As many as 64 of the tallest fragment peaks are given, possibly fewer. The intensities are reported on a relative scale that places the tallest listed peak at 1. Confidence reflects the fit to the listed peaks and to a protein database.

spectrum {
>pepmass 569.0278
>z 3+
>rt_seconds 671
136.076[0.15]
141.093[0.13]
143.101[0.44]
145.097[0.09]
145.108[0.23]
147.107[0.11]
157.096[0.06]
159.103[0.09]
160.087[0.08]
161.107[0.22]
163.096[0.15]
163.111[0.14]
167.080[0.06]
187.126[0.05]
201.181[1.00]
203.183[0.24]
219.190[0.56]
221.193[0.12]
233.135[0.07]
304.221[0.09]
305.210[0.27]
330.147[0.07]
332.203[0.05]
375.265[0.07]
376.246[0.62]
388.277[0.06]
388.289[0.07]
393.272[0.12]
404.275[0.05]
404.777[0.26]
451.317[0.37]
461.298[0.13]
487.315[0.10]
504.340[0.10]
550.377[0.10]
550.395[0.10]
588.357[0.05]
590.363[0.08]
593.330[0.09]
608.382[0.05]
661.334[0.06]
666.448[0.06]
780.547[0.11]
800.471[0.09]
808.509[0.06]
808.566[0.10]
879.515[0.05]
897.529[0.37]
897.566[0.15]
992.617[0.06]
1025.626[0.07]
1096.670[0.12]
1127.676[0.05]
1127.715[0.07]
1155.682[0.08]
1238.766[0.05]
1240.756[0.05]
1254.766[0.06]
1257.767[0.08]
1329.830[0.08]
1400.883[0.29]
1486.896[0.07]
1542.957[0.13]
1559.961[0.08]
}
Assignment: (itraq8)-AK(itraq8)PSYVK(itraq8)
Posterior probability: 0.99
PTMs: an iTRAQ 8-plex tag on the N-terminus, an iTRAQ 8-plex tag on K2 and an iTRAQ 8-plex tag on K7; Formula: C58[13C]21H133N18[15N]3O19; Error: -5.1 ppm; Backbone bonds with an ion: 6 of 6; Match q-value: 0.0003; Source protein: Large ribosomal subunit protein eL8 (rpl7ae, A0A097QVG5); Location: 2-8; Taxon: Thermococcus eurythermalis
Peak labels:
mz,ion
451.317,y1
550.395,y2
800.471,y4
897.529,y5
1329.830,y6
376.246,b1
808.566,b2
404.777,b2 2+
992.617,b4
1155.682,b5
1254.766,b6
879.515,y5-H2O
780.547,a2
136.076,imm. Y
305.210,whole tag

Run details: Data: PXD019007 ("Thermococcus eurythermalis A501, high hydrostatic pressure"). Source organism: Thermococcus eurythermalis. Quantitative proteomics of the hyperthermophilic, piezophilic archaeon Thermococcus eurythermalis A501 under extreme stresses, here high hydrostatic pressure. Cells grown at 40 MPa (at 85°C and 95°C) were compared with the optimal condition (85°C, pH 7, 2.3% NaCl, 10 MPa), using quadruplicate cultures and 8-plex iTRAQ labelling. Conditions of this sample: strain: A501; material: cells; medium: Thermococcales rich medium; genome: CP008887-CP008888. Digestion protease: trypsin. The measurements were made on TripleTOF 5600.